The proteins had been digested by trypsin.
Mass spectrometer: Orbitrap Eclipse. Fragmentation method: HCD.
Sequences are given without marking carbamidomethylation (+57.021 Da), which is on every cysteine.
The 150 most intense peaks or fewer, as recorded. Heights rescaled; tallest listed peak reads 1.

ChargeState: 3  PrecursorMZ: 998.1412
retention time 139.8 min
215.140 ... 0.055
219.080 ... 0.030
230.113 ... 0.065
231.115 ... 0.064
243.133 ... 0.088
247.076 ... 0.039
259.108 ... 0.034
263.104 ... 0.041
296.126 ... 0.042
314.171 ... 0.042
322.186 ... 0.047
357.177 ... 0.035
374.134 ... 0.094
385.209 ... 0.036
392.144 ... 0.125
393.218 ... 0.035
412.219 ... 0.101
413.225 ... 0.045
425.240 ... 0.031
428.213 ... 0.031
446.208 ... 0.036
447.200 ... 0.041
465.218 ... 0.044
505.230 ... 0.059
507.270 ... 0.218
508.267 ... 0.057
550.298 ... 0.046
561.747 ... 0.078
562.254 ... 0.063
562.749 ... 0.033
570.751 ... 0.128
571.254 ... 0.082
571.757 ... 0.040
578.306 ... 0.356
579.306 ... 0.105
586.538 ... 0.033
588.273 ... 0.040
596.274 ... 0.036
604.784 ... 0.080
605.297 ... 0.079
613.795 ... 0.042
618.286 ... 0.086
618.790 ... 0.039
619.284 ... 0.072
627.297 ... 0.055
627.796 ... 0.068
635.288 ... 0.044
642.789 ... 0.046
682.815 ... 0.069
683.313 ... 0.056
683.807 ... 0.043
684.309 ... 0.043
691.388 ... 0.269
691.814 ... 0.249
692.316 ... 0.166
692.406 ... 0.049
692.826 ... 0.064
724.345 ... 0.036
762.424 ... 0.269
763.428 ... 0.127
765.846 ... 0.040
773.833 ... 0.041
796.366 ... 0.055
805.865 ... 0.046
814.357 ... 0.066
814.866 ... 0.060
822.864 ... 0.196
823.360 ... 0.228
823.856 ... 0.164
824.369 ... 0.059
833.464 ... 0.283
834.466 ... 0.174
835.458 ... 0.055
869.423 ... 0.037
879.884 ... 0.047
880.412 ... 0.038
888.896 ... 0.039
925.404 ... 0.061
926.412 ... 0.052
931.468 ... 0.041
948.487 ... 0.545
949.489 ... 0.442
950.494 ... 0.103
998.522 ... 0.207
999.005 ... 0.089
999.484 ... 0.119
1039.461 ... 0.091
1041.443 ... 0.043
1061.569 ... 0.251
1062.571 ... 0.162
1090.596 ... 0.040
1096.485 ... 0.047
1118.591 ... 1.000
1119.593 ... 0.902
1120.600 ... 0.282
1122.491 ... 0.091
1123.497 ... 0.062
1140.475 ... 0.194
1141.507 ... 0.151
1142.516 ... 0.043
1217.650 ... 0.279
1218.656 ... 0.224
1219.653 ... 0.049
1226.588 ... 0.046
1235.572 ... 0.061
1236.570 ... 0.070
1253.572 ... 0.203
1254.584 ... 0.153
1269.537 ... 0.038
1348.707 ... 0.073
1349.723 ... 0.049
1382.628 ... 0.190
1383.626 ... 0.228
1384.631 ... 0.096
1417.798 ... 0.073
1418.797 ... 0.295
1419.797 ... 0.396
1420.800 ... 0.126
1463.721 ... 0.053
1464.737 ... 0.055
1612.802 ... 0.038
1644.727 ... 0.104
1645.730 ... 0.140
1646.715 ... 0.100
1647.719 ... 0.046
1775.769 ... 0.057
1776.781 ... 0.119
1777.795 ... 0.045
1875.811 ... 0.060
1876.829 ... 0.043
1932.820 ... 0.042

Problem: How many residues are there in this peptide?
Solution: Residue count: 27.

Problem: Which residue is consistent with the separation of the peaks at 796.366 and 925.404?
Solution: The observed gap, 129.038, agrees with the residue mass of glutamate (E), 129.043.

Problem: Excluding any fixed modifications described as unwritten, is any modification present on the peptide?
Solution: None.

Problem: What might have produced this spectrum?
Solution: VDVVHMDENTLEFDMVGIDAAIANAFR (99%)

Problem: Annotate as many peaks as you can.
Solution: 215.14 int(TL) | 219.08 int(MD-CO) | 231.12 int(MV) | 243.13 int(LE) | 247.08 int(MD) | 263.10 int(FD) | 314.17 b3 | 322.19 y2 | 357.18 int(GIDA) | 374.13 int(EFD-H2O) | 385.21 int(VGID) | 392.14 int(EFD) | 393.22 y3 | 505.23 int(LEFD) | 507.27 y4 | 550.30 b5 | 561.75 b10-H2O++ | 562.25 b10-H2O++ iso1 | 570.75 b10++ | 571.25 b10++ iso1 | 571.76 b10++ iso2 | 578.31 y5 | 579.31 y5 iso1 | 618.29 b11-H2O++ | 618.79 b11-H2O++ iso1 | 627.30 b11++ | 627.80 b11++ iso1 | 682.82 b12-H2O++ | 683.31 b12-H2O++ iso1 | 691.39 y6 | 691.81 b12++ | 692.32 b12++ iso1 | 762.42 y7 | 763.43 y7 iso1 | 796.37 b7 | 814.36 b14-NH3++ | 814.87 b14-NH3++ iso1 | 822.86 b14++ | 823.36 b14++ iso1 | 823.86 b14++ iso2 | 833.46 y8 | 834.47 y8 iso1 | 879.88 b15-NH3++ | 925.40 b8 | 926.41 b8 iso1 | 931.47 y9-NH3 | 948.49 y9 | 949.49 y9 iso1 | 950.49 y9 iso2 | 1039.46 b9 | 1061.57 y10 | 1062.57 y10 iso1 | 1118.59 y11 | 1119.59 y11 iso1 | 1120.60 y11 iso2 | 1122.49 b10-H2O | 1123.50 b10-H2O iso1 | 1140.48 b10 | 1217.65 y12 | 1218.66 y12 iso1 | 1219.65 y12 iso2 | 1235.57 b11-H2O | 1236.57 b11-NH3 | 1253.57 b11 | 1254.58 b11 iso1 | 1348.71 y13 | 1382.63 b12 | 1383.63 b12 iso1 | 1384.63 b12 iso2 | 1463.72 y14 | 1644.73 b14 | 1645.73 b14 iso1 | 1775.77 b15 | 1776.78 b15 iso1 | 1777.80 b15 iso2

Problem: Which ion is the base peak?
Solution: m/z 1118.591 is due to y11, that is, the last 11 residues (GIDAAIANAFR), charge 1+.